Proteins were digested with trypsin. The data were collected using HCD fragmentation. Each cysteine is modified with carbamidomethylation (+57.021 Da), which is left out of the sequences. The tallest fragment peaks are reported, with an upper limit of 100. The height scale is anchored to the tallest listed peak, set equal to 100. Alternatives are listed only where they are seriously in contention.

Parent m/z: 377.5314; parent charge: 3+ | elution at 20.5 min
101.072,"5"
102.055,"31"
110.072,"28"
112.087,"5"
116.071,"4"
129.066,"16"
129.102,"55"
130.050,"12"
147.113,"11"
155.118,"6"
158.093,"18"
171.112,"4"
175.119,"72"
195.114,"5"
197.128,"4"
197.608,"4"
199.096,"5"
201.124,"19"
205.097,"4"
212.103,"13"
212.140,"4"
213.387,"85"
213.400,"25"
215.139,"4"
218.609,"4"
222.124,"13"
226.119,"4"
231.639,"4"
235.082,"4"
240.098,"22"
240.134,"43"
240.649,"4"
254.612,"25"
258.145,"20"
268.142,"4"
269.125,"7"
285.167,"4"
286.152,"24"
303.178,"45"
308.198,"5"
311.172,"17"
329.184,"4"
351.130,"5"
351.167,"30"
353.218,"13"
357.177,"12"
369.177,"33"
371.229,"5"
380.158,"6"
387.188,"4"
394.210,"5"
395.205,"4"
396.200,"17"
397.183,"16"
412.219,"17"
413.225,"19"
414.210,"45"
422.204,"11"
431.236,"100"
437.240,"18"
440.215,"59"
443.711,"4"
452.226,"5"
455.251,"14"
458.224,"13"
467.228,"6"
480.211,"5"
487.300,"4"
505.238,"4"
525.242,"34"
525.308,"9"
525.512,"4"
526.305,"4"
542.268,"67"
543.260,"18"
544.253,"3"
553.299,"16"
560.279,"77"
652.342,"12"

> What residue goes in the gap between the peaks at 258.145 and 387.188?
The gap equals 129.043 and corresponds to glutamate (E), which has a residue mass of 129.043.

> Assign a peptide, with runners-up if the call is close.
EKEALEQQR
Confidence: 99%

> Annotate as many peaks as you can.
175.119 is y1 +R, 303.178 is y2 +Q, 431.236 is y3 +Q, 560.279 is y4 +E, 258.145 is b2 +EK, 387.188 is b3 +E, 458.224 is b4 +A, 158.093 is y1-17, 285.167 is y2-18, 413.225 is y3-18, 414.210 is y3-17, 542.268 is y4-18, 240.134 is b2-18, 369.177 is b3-18, 440.215 is b4-18, 553.299 is b5-18, 102.055 is a1, 311.172 is int(KEA-18), 329.184 is int(KEA), 101.072 is Imm-Q, 112.087 is Imm-R-17

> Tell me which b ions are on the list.
b2, b3 and b4.